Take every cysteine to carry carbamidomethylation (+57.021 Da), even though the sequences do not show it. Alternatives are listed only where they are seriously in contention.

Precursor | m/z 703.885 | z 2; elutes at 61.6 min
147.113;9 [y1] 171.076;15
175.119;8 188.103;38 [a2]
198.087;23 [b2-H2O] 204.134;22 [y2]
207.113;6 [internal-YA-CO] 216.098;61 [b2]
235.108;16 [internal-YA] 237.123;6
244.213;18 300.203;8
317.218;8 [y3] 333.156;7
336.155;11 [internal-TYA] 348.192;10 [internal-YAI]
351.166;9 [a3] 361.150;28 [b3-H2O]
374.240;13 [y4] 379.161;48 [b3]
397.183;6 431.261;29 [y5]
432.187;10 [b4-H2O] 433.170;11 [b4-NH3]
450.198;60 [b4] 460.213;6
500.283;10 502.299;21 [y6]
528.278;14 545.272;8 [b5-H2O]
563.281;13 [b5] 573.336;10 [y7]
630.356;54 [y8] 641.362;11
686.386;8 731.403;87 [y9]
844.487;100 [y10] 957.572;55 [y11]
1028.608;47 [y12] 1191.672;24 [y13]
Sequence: NTYAIITGAAGGIGK
How sure: firm
Alternative assignments: none in contention
Chemical formula: C62H103N17O20
Matched intensity: 88%
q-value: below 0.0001
Observed mass: 1405.755 Da
Order taken from the database: N1-T2

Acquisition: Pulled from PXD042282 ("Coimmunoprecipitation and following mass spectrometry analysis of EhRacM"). Sample: Entamoeba histolytica HM-1:IMSS. Conditions of this sample: strain: HM-1:IMSS; material: trophozoites; genotype: empty vector (pEhEx-HA mock); treatment: DSP crosslinking; medium: BIS medium; extract: anti-HA co-immunoprecipitation eluate. Proteins were proteolysed with trypsin. Instrument of acquisition: Orbitrap Fusion Lumos.